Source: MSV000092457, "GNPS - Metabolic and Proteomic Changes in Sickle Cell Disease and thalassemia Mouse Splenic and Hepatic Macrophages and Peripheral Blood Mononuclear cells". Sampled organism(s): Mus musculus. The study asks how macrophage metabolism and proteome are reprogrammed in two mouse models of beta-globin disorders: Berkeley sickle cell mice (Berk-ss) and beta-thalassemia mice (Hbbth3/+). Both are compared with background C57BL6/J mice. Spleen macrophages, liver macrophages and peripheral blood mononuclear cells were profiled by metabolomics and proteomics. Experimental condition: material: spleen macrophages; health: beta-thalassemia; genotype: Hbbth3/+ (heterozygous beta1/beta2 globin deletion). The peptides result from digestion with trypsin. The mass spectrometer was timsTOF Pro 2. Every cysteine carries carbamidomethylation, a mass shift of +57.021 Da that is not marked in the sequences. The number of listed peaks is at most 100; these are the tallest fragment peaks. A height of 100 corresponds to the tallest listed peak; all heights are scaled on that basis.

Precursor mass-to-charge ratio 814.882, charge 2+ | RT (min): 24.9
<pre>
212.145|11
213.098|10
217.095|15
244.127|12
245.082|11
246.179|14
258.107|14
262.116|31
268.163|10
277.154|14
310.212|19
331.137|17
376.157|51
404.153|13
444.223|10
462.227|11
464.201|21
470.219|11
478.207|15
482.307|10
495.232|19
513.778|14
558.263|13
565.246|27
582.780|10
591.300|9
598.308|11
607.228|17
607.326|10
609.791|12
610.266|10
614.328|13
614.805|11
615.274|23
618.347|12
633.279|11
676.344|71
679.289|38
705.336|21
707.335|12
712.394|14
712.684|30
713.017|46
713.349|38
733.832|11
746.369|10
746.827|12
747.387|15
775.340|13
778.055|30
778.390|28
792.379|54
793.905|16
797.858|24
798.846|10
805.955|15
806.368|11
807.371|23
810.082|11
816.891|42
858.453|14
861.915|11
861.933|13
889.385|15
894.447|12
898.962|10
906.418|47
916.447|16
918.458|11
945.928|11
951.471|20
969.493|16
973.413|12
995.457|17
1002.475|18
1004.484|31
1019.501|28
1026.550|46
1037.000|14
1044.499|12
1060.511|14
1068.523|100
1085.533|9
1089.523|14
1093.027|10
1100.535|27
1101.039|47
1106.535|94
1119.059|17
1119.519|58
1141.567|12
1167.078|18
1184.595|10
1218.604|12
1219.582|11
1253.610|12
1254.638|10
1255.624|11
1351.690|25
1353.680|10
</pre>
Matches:
  FNNFSLNLNTNHGH, 99%
Calculated mass: 1627.7492 Da
Explained intensity: 25%
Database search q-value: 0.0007
Measured neutral mass: 1627.749 Da
Specificity: one end was not made by the enzyme
Peaks accounted for: 213.098 [y2], 262.116 [b2], 376.157 [b3], 464.201 [y4], 565.246 [y5], 610.266 [b5], 679.289 [y6], 705.336 [b6-H2O], 775.340 [y7-NH3], 792.379 [y7], 806.368 [prec-NH3^2], 889.385 [y8-NH3], 906.418 [y8], 1002.475 [y9-NH3], 1019.501 [y9], 1089.523 [y10-NH3], 1106.535 [y10], 1253.610 [y11]